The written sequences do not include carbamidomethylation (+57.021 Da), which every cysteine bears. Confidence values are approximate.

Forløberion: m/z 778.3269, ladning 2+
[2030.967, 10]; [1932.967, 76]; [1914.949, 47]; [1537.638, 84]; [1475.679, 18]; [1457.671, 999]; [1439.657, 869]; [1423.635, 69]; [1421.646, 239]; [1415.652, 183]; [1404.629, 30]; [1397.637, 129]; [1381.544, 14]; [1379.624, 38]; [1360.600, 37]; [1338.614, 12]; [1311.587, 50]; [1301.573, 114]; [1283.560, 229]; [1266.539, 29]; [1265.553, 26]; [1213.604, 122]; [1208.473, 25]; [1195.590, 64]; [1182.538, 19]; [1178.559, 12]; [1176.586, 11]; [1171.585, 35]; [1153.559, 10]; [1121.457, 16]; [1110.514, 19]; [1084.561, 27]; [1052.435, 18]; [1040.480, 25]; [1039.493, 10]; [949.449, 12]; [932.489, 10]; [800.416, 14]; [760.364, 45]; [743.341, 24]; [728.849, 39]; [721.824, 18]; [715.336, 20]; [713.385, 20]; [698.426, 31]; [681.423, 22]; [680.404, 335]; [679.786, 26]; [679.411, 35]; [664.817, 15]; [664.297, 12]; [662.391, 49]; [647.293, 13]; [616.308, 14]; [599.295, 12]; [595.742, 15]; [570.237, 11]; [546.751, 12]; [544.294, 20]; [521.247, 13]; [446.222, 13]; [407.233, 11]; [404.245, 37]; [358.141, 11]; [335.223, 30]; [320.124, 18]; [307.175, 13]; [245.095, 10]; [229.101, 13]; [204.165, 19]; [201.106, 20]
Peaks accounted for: 647.293 [y10-H2O^2], 664.817 [y11-H3PO4^2], 715.336 [y6-H3PO4], 743.341 [b6], 1084.561 [y9-H3PO4], 1182.538 [y9], 1213.604 [y10-H3PO4], 1283.560 [b11-H3PO4], 1311.587 [y10], 1381.544 [b11]
Leading candidate: EDEGRRES[Phospho]INDR (prob. 90%)
Modifications: phosphorylation on S8 | Monoisotopic mass: 1554.6424 Da | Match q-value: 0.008 | From protein: Tyrosine-protein kinase BAZ1B (BAZ1B, Q9UIG0) | Species: Homo sapiens | Residues whose order the peaks leave open: E1-D2, G4-R6, E7-D11

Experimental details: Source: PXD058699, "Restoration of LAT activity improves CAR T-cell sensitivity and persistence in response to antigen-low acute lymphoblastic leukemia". The material is from Homo sapiens. Enzyme used for proteolysis: trypsin. Analysis was carried out on Q Exactive HF-X. These are deconvoluted peaks, so an ion of higher charge, the precursor included, can appear at its 1+ m/z.